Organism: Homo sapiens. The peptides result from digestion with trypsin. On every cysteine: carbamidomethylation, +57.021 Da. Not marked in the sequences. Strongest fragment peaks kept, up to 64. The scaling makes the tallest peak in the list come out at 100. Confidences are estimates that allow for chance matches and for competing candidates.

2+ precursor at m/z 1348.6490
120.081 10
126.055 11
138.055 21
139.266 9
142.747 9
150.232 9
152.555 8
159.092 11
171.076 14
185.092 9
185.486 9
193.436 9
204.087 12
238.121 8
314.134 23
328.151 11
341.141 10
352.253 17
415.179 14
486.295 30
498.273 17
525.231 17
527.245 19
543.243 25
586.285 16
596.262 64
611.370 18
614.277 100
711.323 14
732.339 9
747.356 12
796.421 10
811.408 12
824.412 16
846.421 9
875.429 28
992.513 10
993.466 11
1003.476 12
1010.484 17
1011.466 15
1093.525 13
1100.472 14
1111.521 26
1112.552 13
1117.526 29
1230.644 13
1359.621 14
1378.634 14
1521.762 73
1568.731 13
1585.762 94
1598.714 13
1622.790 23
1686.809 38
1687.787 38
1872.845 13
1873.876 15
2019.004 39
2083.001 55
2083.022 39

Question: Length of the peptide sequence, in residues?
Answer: Residue count: 24.

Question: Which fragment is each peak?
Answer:
486.295 y4
747.356 y6
875.429 y8
1003.476 y9
1117.526 y10
1585.762 y14
1686.809 y15
1872.845 y16
993.466 y17^2
2083.022 y18
185.092 b2
314.134 b3
415.179 b4
543.243 b5
614.277 b6
711.323 b7
824.412 b8
1010.484 b9
1111.521 b10
1568.731 y14-NH3
1622.790 y15-CH4SO
2019.004 y18-CH4SO
525.231 b5-H2O
596.262 b6-H2O
1093.525 b10-H2O
586.285 a6
796.421 a8
328.151 internal-PET
498.273 internal-PLWT
527.245 internal-PETQA
159.092 imm. W

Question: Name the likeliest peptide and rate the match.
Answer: SPETQAPLWTPEEINQGAM(ox)NPLEK [99%]

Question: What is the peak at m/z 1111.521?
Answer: It is b10 at m/z 1111.521: the first 10 residues (SPETQAPLWT), charge 1+.

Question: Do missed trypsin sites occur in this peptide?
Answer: There are none.

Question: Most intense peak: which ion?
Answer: m/z: 614.277 | Ion: b6 | Description: the first 6 residues (SPETQA), charge 1+

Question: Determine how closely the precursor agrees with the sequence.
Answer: The error is +1.3 ppm, given a calculated m/z of 1348.6472.